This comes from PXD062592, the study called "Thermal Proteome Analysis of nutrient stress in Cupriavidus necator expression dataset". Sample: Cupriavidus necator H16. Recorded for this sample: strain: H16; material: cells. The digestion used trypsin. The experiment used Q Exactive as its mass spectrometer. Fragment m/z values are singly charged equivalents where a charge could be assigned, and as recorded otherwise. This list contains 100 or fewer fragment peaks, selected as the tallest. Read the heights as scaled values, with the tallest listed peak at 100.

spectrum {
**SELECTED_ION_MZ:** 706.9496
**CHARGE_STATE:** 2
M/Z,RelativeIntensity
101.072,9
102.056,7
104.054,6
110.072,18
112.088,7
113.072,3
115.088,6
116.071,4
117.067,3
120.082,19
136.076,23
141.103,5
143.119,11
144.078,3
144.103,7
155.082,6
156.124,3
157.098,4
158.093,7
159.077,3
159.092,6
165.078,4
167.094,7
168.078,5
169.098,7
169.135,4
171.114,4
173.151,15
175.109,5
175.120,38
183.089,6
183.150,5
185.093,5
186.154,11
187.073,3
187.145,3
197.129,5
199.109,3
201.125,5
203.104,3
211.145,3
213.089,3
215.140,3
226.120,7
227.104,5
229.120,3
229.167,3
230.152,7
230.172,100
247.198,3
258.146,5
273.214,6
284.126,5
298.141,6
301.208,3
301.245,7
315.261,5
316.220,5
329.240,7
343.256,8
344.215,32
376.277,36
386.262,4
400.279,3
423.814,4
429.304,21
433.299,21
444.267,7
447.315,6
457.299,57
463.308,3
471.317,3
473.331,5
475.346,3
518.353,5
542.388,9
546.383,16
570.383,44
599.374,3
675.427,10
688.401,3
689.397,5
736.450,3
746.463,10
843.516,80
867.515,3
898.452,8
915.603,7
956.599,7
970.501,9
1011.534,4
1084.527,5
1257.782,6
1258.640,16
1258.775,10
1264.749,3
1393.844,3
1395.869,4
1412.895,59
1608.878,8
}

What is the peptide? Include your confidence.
{"(tmt)-NLIPAELGK(tmt)": "99%"}

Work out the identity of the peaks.
immonium E (102.056) | intact tag (230.172) | internal-PAE (298.141) | a1 (316.220) | b1 (344.215) | y1 (376.277) | a2 (429.304) | y2 (433.299) | b2 (457.299) | a3 (542.388) | y3 (546.383) | b3 (570.383) | y4 (675.427) | y5 (746.463) | y6 (843.516) | b6 (867.515) | y7 (956.599) | p (1412.895)

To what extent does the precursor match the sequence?
The calculated m/z equals 706.9475; accordingly, the error equals +3.0 ppm.